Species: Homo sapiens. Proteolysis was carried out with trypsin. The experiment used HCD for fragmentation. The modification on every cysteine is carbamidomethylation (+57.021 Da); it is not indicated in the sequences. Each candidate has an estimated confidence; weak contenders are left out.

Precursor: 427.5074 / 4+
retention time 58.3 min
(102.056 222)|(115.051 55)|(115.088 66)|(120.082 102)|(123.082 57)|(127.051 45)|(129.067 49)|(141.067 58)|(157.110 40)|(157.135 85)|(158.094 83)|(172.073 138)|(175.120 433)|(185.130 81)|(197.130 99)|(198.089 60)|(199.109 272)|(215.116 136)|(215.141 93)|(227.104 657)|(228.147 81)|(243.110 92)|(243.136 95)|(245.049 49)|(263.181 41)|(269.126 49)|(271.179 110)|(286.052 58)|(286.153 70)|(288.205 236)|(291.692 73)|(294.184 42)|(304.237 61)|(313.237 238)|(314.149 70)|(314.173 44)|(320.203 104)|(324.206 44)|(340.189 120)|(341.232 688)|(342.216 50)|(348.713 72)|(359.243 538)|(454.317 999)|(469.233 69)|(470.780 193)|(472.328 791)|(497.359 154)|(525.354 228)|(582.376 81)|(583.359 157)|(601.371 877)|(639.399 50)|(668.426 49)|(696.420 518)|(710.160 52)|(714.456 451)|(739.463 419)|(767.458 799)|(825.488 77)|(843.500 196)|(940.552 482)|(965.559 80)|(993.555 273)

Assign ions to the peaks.
102.056 (imm(E)); 115.051 (internal GG); 129.067 (internal AG); 157.110 (y1-H2O); 157.135 (internal AL-CO); 158.094 (y1-NH3); 172.073 (internal GGG); 175.120 (y1); 185.130 (internal AL); 199.109 (internal PE-CO); 215.141 (internal EI-CO); 227.104 (internal PE); 228.147 (b2); 243.110 (internal AGGG); 243.136 (internal EI); 263.181 (b5 2+); 271.179 (y2-NH3); 288.205 (y2); 291.692 (b6 2+); 313.237 (a3); 314.173 (internal ELA); 320.203 (b7 2+); 324.206 (b3-NH3); 340.189 (internal PEI); 341.232 (b3); 342.216 (y3-NH3); 348.713 (b8 2+); 359.243 (y3); 454.317 (b4); 469.233 (internal PEIE); 470.780 (y8 2+); 472.328 (y4); 497.359 (a5); 525.354 (b5); 582.376 (b6); 583.359 (y5-H2O); 601.371 (y5); 639.399 (b7); 668.426 (a8); 696.420 (b8); 714.456 (y6); 739.463 (a9); 767.458 (b9); 825.488 (y7-H2O); 843.500 (y7); 940.552 (y8); 965.559 (a11); 993.555 (b11)

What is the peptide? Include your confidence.
RALIAGGGAPEIELALR [confident, 99%]

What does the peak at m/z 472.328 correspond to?
The signal at m/z 472.328 corresponds to y4, namely the last 4 residues (LALR), charge 1+.

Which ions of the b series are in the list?
b2, b3, b4, b5, b6, b7, b8, b9 and b11.